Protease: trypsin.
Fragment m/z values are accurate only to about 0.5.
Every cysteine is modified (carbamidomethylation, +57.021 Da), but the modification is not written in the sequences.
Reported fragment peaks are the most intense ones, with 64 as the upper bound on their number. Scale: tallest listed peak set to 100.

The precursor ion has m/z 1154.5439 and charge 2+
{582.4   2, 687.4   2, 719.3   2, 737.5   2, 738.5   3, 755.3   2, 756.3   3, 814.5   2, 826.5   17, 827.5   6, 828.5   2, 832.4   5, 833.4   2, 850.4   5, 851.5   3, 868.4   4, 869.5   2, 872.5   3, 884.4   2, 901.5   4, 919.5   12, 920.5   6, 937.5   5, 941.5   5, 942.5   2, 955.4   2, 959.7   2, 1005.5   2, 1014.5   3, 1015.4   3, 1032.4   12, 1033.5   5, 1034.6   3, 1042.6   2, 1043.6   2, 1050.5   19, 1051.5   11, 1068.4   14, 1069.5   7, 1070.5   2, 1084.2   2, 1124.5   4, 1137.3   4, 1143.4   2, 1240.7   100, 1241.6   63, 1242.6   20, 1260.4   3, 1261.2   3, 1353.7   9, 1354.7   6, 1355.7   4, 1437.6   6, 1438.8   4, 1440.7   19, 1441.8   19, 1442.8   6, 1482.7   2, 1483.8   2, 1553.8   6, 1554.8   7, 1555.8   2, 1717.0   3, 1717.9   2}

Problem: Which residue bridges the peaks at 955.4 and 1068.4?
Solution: Subtraction gives 113.0, which matches the residue mass of leucine or isoleucine (L/I) (113.1).

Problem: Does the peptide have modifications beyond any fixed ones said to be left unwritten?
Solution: None to report.

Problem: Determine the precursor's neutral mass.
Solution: (m/z − 1.00728) × 2 = 2307.073 Da.

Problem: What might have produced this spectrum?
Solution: SDGSASSYISLPTTDPFYLMR [0.99]

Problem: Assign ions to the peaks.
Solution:
1240.7	y10
1241.6	y10+i
1441.8	y12+i
1050.5	b11-H2O
1440.7	y12
826.5	y6
1068.4	b11
1051.5	b11-H2O+i
1353.7	y11
1554.8	y13+i
1069.5	b11+i
1354.7	y11+i
1553.8	y13
827.5	y6+i
850.4	b9-H2O
941.5	y7
868.4	b9
851.5	b9-H2O+i
1042.6	y8
942.5	y7+i
1482.7	b15
955.4	b10
1483.8	b15+i
869.5	b9+i
755.3	b8
1043.6	y8+i
582.4	y4

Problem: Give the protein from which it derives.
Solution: Apextrin C-terminal domain-containing protein (CGI_10000134, K1Q8Z9), residues 146 to 166; the same sequence is also encoded elsewhere (other genes: 6).

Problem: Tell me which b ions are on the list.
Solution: b8, b9, b10, b11 and b15.

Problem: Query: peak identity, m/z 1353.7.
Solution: Ion y11 is the peak at m/z 1353.7: the last 11 residues (LPTTDPFYLMR), charge 1+.

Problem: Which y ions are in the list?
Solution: y4, y6, y7, y8, y10, y11, y12 and y13.